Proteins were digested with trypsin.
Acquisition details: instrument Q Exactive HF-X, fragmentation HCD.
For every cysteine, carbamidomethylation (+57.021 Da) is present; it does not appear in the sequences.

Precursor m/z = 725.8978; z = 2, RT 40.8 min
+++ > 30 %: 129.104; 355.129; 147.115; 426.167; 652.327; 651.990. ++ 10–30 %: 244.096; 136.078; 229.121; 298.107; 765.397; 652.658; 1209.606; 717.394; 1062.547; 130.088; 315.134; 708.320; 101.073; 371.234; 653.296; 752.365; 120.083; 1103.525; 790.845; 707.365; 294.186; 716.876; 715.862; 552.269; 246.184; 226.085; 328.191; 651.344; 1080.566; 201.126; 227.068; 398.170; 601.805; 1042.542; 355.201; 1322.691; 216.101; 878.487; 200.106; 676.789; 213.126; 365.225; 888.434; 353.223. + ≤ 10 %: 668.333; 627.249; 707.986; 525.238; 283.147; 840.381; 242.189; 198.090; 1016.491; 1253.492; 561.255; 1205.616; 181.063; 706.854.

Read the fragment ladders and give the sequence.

The uncharged mass of the precursor at m/z 725.8978 (2+) is 1449.781 Da.

Reading from the C-terminal end, the y series starts at water plus a proton (19.018):
y1 147.115: +128.097 = K
y2 246.184: +99.069 = V
y? 765.397: +519.213 = a stretch of undetermined residues
y? 878.487: +113.090 = L/I
y? 1080.566: +202.079 = a gap, perhaps A + M, or T + T
y? 1209.606: +129.040 = E
y? 1322.691: +113.085 = L/I
MH+ minus the last y ion: 128.10 = K

From a start of one proton (1.007), the b ions read from the N-terminal end:
b2 242.189: +241.182 = a gap, perhaps K + L/I
b3 371.234: +129.045 = E
b? 1042.542: +671.308 = a stretch of undetermined residues
b? 1205.616: +163.074 = Y
The whole peptide (MH+ - H2O) lies 227.16 above the last b ion, matching a gap, perhaps K + V

Given the precursor mass, the b ion at 1042.542 and the y ion at 765.397 break bonds that are 356.14 apart: a stretch of undetermined residues

Result: KLE[202.079]L[356.14]YVK, incomplete where a mass is shown. L is written for L/I.

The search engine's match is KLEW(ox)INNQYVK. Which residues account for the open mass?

- W(ox): calculated 202.074, observed 202.079
- NNQ: calculated 356.144, observed 356.14
Whole peptide: calculated 1449.762 Da, measured 1449.781.

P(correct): 90%
Peaks accounted for:
immonium Q	101.073
y1-H2O	129.104
y1-NH3	130.088
immonium Y	136.078
y1	147.115
b2	242.189
y2	246.184
b3-H2O	353.223
b3	371.234
y6	765.397
y7	878.487
b8	1042.542
y8	1080.566
b9	1205.616
y9	1209.606
y10	1322.691